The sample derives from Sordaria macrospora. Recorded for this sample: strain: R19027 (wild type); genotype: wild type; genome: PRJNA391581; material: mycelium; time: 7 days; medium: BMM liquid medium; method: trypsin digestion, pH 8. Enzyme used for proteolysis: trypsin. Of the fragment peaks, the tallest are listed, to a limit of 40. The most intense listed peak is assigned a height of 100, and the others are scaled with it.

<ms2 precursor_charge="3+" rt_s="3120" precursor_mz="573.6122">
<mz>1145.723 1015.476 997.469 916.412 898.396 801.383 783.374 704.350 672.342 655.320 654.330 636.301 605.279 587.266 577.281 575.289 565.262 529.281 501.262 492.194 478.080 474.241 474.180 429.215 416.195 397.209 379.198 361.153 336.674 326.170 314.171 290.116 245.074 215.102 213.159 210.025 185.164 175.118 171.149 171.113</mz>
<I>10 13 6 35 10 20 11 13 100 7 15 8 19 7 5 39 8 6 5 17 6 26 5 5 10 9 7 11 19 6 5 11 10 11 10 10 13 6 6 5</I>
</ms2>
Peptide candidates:
  TGMAMIVVDEPTGQNR (0.99)
Modifications: none; Intensity explained: 82%; Bond coverage: 11 of 15; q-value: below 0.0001; Protein match: Ribokinase (SMACR_01807, A0A8S9A899); Protein positions: 109-124; Neutral mass: 1717.815 Da
Assigned peaks: 175.118 -> y1 | 474.241 -> y4 | 575.289 -> y5 | 672.342 -> y6 | 336.674 -> y6(2+) | 801.383 -> y7 | 916.412 -> y8 | 1015.476 -> y9 | 290.116 -> b3 | 361.153 -> b4 | 492.194 -> b5 | 605.279 -> b6 | 704.350 -> b7 | 654.330 -> y6-H2O | 655.320 -> y6-NH3 | 783.374 -> y7-H2O | 898.396 -> y8-H2O | 997.469 -> y9-H2O | 474.180 -> b5-H2O | 587.266 -> b6-H2O | 577.281 -> a6 | 185.164 -> internal-IV-CO | 213.159 -> internal-IV | 215.102 -> internal-VD | 245.074 -> internal-DE | 314.171 -> internal-VVD